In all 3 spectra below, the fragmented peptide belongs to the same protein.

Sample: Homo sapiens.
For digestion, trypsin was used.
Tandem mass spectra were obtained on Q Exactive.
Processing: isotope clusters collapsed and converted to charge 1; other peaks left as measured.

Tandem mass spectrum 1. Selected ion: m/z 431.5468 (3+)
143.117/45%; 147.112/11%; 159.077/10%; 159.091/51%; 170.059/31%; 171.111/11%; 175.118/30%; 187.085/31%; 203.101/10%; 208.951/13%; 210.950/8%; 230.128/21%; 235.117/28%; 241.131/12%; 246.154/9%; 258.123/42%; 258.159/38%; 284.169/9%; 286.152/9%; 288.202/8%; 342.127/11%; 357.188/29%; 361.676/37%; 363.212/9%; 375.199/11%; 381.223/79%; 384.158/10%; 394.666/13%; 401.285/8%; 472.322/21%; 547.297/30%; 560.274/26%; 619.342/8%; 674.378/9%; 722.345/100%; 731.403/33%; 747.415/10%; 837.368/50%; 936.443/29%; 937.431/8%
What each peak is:
- 143.12: a2
- 147.11: y1
- 159.09: imm W
- 171.11: b2
- 230.13: int(AW-CO)
- 235.12: int(PH)
- 258.12: int(AW)
- 258.16: int(WV-CO)
- 284.17: y2
- 286.15: int(WV)
- 342.13: int(DPE)
- 357.19: b3
- 361.68: y6++
- 363.21: y3-H2O
- 381.22: y3
- 722.35: y6
- 837.37: y7
- 936.44: y8
Sequence: VAWVDPEDPHK [very strong, 99%]

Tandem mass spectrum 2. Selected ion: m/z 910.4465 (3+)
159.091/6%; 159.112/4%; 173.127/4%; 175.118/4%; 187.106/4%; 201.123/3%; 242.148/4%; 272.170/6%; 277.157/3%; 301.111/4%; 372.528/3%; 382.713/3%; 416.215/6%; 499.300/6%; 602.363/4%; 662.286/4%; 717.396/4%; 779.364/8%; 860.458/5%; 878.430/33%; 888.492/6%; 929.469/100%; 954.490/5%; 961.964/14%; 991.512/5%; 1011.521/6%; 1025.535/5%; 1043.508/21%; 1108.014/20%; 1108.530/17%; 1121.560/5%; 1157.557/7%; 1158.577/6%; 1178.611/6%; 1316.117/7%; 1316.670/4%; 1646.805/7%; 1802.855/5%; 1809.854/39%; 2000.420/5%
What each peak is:
- 159.11: a2
- 175.12: y1
- 187.11: b2
- 272.17: y2
- 301.11: int(QDG)
- 416.22: b5
- 499.30: y4
- 888.49: y7
- 961.96: y16++
- 1025.54: y8
- 1043.51: y17++
- 1108.01: y18++
- 1157.56: y19++
- 1316.67: y11
- 1646.81: y14
- 1809.85: y15
Sequence: VSAGTVEYLYSQDGSFHFLELNPR [very strong, 99%]

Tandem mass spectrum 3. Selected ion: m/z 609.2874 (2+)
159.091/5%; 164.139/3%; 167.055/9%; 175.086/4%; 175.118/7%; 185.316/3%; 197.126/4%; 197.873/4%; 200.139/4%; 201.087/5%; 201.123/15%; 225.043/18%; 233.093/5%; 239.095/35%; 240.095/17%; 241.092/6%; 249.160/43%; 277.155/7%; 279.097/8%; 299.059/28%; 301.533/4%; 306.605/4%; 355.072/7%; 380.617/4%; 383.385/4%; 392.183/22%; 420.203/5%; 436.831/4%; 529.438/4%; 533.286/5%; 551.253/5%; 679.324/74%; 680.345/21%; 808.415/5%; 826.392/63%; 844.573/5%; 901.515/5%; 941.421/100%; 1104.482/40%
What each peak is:
- 175.12: y1
- 249.16: a2
- 277.16: b2
- 279.10: int(YD)
- 392.18: b3
- 679.32: y5
- 826.39: y6
- 941.42: y7
- 1104.48: y8
Sequence: IYDFPEMFR [very strong, 99%]

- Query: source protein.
  Acetyl-CoA carboxylase 2 (ACACB, O00763).